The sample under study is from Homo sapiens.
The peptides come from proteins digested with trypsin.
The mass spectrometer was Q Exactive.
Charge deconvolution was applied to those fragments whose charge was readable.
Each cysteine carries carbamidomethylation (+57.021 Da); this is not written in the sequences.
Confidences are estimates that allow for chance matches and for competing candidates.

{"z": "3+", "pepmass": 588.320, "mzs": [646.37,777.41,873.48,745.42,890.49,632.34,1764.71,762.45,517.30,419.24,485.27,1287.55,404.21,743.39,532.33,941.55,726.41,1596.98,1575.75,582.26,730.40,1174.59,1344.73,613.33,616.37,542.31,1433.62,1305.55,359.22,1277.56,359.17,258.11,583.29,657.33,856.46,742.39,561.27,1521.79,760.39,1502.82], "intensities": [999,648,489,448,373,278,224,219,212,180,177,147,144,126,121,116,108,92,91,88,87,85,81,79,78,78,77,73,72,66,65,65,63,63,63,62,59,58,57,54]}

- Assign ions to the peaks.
  419.24 is y3 +MLR; 532.33 is y4 +L; 646.37 is y5 +N; 777.41 is y6 +M; 890.49 is y7 +L; 1502.82 is y13; 632.34 is b6; 745.42 is b7 +L; 873.48 is b8 +Q; 1344.73 is b12; 743.39 is y13-NH3++; 856.46 is b8-NH3; 485.27 is b9-NH3++; 359.17 is internal LMN

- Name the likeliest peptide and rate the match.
  1. FLKGEGLQLMNLMLR: highly likely